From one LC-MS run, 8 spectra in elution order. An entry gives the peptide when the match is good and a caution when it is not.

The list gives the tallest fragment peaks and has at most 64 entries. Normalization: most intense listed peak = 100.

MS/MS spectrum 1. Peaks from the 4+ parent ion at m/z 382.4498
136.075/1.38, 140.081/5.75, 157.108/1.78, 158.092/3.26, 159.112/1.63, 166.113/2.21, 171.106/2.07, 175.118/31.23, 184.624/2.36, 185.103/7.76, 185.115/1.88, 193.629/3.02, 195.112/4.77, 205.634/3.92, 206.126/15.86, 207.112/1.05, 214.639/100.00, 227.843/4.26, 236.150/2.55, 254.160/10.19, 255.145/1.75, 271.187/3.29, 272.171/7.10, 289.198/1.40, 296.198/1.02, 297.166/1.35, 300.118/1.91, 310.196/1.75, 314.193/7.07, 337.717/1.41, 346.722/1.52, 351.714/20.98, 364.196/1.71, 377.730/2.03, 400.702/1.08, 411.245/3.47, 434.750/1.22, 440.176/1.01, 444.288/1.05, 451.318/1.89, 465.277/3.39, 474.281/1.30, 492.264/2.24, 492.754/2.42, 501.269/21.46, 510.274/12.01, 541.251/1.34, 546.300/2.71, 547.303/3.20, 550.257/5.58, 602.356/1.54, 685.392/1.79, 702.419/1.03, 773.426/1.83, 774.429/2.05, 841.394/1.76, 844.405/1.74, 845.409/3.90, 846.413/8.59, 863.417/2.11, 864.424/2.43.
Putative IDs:
1. [TMTpro]-RTGT[Phospho]PSDPRR (confidence 98%)
Annotation: y1-H2O (157.108) | y1-NH3 (158.092) | y2++ (166.113) | y1 (175.118) | y3-NH3++ (206.126) | y3++ (214.639) | int. PR (254.160) | int. PSD (300.118) | b3++ (310.196) | y2-NH3 (314.193) | b4-H3PO4++ (351.714) | y6++ (364.196) | b4++ (400.702) | y3-NH3 (411.245) | b7-H3PO4++ (501.269) | b7-H2O++ (541.251) | b7++ (550.257) | b3-NH3 (602.356) | b4-H3PO4 (702.419)

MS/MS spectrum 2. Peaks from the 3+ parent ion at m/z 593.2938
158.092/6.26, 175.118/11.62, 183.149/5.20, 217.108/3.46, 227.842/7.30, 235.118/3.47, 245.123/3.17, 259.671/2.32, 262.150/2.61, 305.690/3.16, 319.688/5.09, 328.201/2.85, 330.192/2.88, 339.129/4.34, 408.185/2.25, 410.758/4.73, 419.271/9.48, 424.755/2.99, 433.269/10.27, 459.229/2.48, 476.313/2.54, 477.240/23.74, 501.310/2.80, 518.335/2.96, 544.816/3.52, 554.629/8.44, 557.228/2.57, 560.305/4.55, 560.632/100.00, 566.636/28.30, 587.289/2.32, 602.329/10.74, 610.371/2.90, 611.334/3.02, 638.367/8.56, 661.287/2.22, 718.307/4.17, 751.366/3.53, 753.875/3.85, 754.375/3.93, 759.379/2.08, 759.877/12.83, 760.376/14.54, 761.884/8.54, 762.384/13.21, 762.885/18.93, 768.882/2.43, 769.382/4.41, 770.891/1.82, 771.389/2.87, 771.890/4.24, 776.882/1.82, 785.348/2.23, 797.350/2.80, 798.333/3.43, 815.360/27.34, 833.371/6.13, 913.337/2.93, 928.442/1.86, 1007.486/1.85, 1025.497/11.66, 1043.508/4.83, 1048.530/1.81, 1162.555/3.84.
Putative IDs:
1. [TMTpro]-GRHPLPGS[Phospho]DSQSR (confidence 99%)
Annotation: y1-NH3 (158.092) | y1 (175.118) | int. HP (235.118) | y2-NH3 (245.123) | b2++ (259.671) | y2 (262.150) | b3-NH3++ (319.688) | b3++ (328.201) | y8-H3PO4++ (408.185) | b5-NH3++ (424.755) | b5++ (433.269) | y4-H2O (459.229) | y4 (477.240) | b2-NH3 (501.310) | b2 (518.335) | b8-H3PO4++ (544.816) | prec-H3PO4+++ (560.632) | prec-H2O+++ (587.289) | b9-H3PO4++ (602.329) | b3-NH3 (638.367) | y6-H3PO4 (661.287) | y7-H3PO4 (718.307) | y8-H3PO4 (815.360) | y8 (913.337) | y9-H3PO4 (928.442) | y10-H3PO4 (1025.497) | y11-H3PO4 (1162.555)

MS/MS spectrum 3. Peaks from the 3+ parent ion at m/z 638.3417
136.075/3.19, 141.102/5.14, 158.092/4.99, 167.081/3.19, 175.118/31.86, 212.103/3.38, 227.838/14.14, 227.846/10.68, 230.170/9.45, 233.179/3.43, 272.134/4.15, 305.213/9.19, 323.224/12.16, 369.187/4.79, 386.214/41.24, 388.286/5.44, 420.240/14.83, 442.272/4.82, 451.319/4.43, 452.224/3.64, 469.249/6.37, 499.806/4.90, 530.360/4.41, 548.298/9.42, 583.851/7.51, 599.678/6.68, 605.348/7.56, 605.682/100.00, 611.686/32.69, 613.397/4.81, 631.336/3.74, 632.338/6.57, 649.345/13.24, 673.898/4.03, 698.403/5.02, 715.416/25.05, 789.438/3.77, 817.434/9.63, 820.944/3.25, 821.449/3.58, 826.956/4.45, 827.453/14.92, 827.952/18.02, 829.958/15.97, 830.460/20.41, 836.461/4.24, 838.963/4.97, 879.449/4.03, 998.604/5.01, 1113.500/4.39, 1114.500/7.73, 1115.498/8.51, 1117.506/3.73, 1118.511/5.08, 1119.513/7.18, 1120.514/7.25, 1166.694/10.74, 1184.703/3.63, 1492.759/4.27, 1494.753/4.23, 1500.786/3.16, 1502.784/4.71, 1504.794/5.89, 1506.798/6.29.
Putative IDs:
1. [TMTpro]-DQTPAPK[TMTpro]T[Phospho]PNR (confidence 99%)
Annotation: y1-NH3 (158.092) | y1 (175.118) | int. PN (212.103) | y2-NH3 (272.134) | intact tag (305.213) | y3-NH3 (369.187) | y3 (386.214) | b1 (420.240) | y4-H3PO4 (469.249) | y6-H3PO4++ (499.806) | int. PK[TMTpro] (530.360) | b2 (548.298) | y8-H3PO4++ (583.851) | prec-H3PO4+++ (605.682) | b3-H2O (631.336) | prec-H2O+++ (632.338) | b3 (649.345) | b7++ (673.898) | y10-H3PO4++ (698.403) | b8-H3PO4++ (715.416) | a5 (789.438) | b5 (817.434) | y6-H3PO4 (998.604) | y8-H3PO4 (1166.694)

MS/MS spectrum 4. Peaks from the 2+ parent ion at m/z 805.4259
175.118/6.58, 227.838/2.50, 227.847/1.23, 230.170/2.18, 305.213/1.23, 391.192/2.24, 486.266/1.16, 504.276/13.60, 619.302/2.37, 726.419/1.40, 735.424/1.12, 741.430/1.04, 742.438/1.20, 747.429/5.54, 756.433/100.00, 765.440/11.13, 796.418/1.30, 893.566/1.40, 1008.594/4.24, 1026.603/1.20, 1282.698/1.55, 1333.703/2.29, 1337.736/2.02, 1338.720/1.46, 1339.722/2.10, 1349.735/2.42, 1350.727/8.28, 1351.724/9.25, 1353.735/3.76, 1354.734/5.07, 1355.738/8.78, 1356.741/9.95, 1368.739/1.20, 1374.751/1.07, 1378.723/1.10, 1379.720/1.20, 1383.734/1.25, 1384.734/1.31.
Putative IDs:
1. [TMTpro]-S[Phospho]K[TMTpro]SDLSER (confidence 50%)
2. [TMTpro]-SK[TMTpro]S[Phospho]DLSER (confidence 50%)
Annotation (best match): y1 (175.118) | intact tag (305.213) | y3 (391.192) | y4-H2O (486.266) | y4 (504.276) | y5 (619.302) | prec-H3PO4++ (756.433) | prec-H2O++ (796.418) | b3-H3PO4 (893.566) | b4-H3PO4 (1008.594) | b7-H3PO4 (1337.736)

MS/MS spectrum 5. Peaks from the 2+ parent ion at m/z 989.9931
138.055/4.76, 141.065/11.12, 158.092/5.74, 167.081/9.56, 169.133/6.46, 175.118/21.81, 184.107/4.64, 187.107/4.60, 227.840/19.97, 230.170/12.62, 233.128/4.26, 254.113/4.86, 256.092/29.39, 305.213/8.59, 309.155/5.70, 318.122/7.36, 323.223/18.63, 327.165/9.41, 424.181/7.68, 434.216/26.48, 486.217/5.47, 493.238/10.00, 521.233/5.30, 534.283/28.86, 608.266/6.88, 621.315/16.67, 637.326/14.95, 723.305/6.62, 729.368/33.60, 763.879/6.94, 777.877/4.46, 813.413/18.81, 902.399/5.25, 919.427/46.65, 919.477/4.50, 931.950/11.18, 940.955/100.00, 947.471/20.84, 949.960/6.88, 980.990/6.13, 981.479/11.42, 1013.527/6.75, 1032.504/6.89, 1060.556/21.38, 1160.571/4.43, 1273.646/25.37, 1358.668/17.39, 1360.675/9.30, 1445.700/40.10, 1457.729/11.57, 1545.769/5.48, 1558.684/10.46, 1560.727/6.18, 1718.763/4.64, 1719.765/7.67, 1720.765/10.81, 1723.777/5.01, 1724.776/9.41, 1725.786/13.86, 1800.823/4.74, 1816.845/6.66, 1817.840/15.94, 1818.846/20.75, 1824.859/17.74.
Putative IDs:
1. [TMTpro]-NDSPTQIPVSSDVC[Carbamidomethyl]R (confidence 99%)
Annotation: y1-NH3 (158.092) | y1 (175.118) | intact tag (305.213) | int. PTQ-H2O (309.155) | y2-NH3 (318.122) | int. PTQ (327.165) | y3 (434.216) | int. PVSSD (486.217) | b2 (534.283) | b3 (621.315) | y6 (723.305) | y8-NH3 (902.399) | y8 (919.427) | a6 (919.477) | b6 (947.471) | prec-H2O++ (980.990) | prec-NH3++ (981.479) | y9 (1032.504) | b7 (1060.556) | y10 (1160.571) | y12 (1358.668) | y13 (1445.700) | b12 (1545.769) | y14 (1560.727)

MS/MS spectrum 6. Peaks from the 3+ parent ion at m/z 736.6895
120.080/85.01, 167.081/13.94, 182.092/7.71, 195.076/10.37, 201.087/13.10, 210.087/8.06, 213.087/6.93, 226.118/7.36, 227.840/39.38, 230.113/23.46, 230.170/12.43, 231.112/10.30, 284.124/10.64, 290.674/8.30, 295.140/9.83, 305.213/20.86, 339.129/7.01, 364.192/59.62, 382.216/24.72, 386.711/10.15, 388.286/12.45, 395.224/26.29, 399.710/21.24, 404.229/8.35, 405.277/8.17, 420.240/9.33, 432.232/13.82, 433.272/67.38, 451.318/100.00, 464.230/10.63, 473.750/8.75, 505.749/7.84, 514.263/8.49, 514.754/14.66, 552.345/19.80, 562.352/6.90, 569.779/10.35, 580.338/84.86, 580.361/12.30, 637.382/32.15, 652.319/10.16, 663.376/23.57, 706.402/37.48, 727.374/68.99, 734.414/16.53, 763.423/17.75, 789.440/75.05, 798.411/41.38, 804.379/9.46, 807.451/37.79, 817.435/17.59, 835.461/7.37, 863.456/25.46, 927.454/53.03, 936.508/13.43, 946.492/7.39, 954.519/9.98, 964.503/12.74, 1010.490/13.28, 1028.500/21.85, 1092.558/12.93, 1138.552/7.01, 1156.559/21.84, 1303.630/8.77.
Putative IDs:
1. [TMTpro]-QFM[Oxidation]AETQFTS[Phospho]GEK[TMTpro] (confidence 99%)
Annotation: F immonium (120.080) | int. AE (201.087) | int. TQ (230.113) | intact tag (305.213) | y5-H3PO4++ (404.229) | a1 (405.277) | b1 (433.272) | y1 (451.318) | a2 (552.345) | y2-H2O (562.352) | b2 (580.338) | y2 (580.361) | y3 (637.382) | b3-CH4SO (663.376) | y4-H3PO4 (706.402) | b3 (727.374) | b4-CH4SO (734.414) | b4 (798.411) | y4 (804.379) | y5-H3PO4 (807.451) | b5-CH4SO (863.456) | b5 (927.454) | y6-H3PO4 (954.519) | b6-CH4SO (964.503) | b6-H2O (1010.490) | b6 (1028.500) | b7-CH4SO (1092.558) | b7-H2O (1138.552) | b7 (1156.559) | b8 (1303.630)

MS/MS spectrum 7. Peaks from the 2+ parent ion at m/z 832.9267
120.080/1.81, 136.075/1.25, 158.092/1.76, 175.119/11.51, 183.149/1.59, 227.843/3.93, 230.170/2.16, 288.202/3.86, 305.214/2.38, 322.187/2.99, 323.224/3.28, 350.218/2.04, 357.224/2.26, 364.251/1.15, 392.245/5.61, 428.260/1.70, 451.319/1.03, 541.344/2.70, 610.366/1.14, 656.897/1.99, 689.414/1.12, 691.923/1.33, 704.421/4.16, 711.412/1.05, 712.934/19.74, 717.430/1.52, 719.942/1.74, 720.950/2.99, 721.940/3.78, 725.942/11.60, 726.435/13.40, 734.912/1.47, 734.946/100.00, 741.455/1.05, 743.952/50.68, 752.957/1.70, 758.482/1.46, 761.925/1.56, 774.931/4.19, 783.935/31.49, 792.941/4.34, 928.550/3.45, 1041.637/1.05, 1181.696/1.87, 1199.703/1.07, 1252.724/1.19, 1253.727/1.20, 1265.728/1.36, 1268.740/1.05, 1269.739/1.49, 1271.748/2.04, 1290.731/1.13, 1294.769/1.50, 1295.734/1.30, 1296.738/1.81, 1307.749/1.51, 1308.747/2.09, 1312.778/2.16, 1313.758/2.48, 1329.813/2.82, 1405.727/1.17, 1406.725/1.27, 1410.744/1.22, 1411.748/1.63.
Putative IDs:
1. [TMTpro]-SPLRTS[Phospho]LAS[Phospho]LR (confidence 65%)
2. [TMTpro]-SPLRT[Phospho]SLAS[Phospho]LR (confidence 35%)
Annotation (best match): y1-NH3 (158.092) | y1 (175.119) | y2 (288.202) | intact tag (305.214) | y3-H3PO4 (357.224) | a1 (364.251) | b1 (392.245) | y4-H3PO4 (428.260) | y5-H3PO4 (541.344) | b4-NH3 (741.455) | b4 (758.482) | prec-H3PO4++ (783.935) | b6-H3PO4 (928.550) | b7-H3PO4 (1041.637)

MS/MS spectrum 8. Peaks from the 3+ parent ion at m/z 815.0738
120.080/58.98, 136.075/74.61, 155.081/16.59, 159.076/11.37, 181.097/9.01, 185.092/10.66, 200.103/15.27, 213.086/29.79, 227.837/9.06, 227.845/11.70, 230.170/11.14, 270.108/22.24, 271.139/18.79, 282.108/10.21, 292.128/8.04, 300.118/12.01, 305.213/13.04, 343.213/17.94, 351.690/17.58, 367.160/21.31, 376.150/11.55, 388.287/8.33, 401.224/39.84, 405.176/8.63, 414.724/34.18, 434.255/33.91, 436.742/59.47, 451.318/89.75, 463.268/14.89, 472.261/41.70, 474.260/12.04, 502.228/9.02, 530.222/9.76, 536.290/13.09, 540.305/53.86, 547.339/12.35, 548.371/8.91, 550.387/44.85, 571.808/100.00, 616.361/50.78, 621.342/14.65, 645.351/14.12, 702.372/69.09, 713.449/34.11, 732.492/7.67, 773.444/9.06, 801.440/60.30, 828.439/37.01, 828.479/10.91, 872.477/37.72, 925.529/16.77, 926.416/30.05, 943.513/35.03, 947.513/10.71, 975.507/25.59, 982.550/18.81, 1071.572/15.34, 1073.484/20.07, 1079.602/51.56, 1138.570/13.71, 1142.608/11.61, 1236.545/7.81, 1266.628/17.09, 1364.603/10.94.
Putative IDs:
1. [TMTpro]-ELS[Phospho]PDFYQPGPDYVK[TMTpro] (confidence 99%)
Annotation: F immonium (120.080) | Y immonium (136.075) | int. PG (155.081) | int. PD-CO (185.092) | int. PD (213.086) | int. GPD (270.108) | int. YQ (292.128) | intact tag (305.213) | int. PGPD (367.160) | int. PDY (376.150) | b1 (434.255) | y1 (451.318) | y5++ (463.268) | int. PGPDY (530.222) | y7++ (540.305) | b2 (547.339) | y2 (550.387) | b3-H3PO4 (616.361) | y3 (713.449) | b5-H3PO4 (828.439) | y4 (828.479) | y5 (925.529) | b5 (926.416) | b6-H3PO4 (975.507) | y6 (982.550) | b6 (1073.484) | y7 (1079.602) | b7-H3PO4 (1138.570) | b7 (1236.545) | b8-H3PO4 (1266.628) | b8 (1364.603)

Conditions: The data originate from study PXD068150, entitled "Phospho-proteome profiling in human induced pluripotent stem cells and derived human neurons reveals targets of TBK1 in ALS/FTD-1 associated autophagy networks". Source organism: Homo sapiens. Conditions of this sample: method: TMTpro 18-plex, Orbitrap HCD MS2. The digest was prepared with trypsin. The technique used to fragment the peptides was HCD.